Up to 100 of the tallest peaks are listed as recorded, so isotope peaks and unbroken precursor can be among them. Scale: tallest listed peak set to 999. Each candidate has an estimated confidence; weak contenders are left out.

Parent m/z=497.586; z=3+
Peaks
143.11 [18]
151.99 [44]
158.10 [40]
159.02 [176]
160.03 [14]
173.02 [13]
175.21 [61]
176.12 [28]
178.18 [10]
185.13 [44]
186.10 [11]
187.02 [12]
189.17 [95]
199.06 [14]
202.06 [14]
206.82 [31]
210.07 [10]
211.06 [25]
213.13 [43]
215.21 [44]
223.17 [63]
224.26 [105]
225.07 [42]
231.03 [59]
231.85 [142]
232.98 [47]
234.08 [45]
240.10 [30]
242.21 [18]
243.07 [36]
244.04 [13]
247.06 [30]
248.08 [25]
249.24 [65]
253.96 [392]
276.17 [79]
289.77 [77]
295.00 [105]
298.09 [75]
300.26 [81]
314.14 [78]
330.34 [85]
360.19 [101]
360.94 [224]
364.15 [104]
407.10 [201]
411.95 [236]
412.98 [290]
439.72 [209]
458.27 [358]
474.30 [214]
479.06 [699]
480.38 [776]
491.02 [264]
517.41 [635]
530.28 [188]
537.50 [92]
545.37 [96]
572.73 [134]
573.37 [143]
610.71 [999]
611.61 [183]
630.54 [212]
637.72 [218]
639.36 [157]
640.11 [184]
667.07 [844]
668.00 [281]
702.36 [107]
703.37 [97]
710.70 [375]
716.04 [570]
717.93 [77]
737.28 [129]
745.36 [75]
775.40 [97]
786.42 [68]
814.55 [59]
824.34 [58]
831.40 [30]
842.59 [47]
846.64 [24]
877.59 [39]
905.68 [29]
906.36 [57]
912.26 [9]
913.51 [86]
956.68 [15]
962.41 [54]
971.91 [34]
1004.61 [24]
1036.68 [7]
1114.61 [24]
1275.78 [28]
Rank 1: ASLE(cam)NSLEETKGR
Confidence: 90%
Modified residues: carbamidomethylation on E4 | Molecular formula: C60H103N19O25 | Calculated monoisotopic mass: 1489.7373 Da | Intensity explained: 34% | Bond coverage: 7 of 12 | Precursor neutral mass: 1489.736 Da | Residues the ladder does not order: N5-S6, L7-K11
Fragment matches: 158.10 = y1-NH3+; 159.02 = b2+; 175.21 = y1+; 215.21 = y2-NH3+; 330.34 = b6++; 360.19 = y3+ or y6++; 458.27 = b4+; 474.30 = y12+++; 517.41 = y9++; 573.37 = y5-NH3+; 610.71 = y10++; 630.54 = b11++; 667.07 = y11++; 710.70 = y12++

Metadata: The specimen is from Populus tremula x Populus alba. Sample conditions: strain: INRA 717-1B4; material: leaf; extract: chitin bead affinity pull-down, SDS-PAGE gel slice in-gel tryptic digest. Proteins were digested with trypsin. What were the spectra measured on? LTQ Orbitrap Velos. Fragment masses are of low resolution, good to about 0.5 m/z.